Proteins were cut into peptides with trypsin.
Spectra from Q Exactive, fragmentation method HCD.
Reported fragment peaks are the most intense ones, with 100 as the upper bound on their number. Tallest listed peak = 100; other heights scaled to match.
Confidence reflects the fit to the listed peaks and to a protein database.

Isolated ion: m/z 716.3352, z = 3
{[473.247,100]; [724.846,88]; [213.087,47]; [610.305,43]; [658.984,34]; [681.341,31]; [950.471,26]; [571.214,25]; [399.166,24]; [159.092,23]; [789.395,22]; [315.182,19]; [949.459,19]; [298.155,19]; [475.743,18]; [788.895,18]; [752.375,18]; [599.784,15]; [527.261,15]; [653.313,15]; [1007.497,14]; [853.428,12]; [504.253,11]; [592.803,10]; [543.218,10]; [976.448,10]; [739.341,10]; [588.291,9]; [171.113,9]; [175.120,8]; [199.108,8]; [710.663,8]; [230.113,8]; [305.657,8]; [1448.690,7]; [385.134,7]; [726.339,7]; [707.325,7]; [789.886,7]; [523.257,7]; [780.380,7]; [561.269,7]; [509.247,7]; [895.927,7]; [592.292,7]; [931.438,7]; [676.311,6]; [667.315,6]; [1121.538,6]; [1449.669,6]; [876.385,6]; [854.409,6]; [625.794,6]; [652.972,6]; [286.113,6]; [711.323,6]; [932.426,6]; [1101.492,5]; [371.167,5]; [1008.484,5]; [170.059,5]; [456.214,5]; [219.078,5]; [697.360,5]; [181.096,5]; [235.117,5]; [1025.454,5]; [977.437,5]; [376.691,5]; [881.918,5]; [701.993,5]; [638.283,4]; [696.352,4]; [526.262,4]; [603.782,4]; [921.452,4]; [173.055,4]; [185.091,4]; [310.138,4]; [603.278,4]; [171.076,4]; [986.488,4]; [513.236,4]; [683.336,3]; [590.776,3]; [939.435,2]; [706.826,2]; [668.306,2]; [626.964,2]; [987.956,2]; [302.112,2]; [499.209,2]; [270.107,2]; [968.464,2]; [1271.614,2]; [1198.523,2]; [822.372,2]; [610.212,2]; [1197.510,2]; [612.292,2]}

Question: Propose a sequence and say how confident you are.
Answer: GDPDWKPTENGPTAAHPNSR - 99%

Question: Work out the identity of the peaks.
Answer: 175.120 = y1; 473.247 = y4; 610.305 = y5; 305.657 = y5²⁺; 681.341 = y6; 752.375 = y7; 376.691 = y7²⁺; 853.428 = y8; 950.471 = y9; 475.743 = y9²⁺; 1007.497 = y10; 504.253 = y10²⁺; 1121.538 = y11; 561.269 = y11²⁺; 625.794 = y12²⁺; 676.311 = y13²⁺; 1448.690 = y14; 724.846 = y14²⁺; 788.895 = y15²⁺; 881.918 = y16²⁺; 939.435 = y17²⁺; 987.956 = y18²⁺; 658.984 = y18³⁺; 173.055 = b2; 270.107 = b3; 385.134 = b4; 571.214 = b5; 1197.510 = b11; 456.214 = y4-NH3; 592.292 = y5-H2O; 667.315 = y13-H2O²⁺; 780.380 = y15-NH3²⁺; 543.218 = a5; 710.663 = parent-NH3³⁺; 171.113 = int PT-CO; 181.096 = int PT-H2O; 185.091 = int DP-CO; 199.108 = int PT; 213.087 = int DP; 235.117 = int HP; 302.112 = int DW; 315.182 = int WK; 399.166 = int PDW; 499.209 = int PTENG; 527.261 = int PDWK; 159.092 = imm W; 789.395 = y15²⁺+i; 1198.523 = b11+i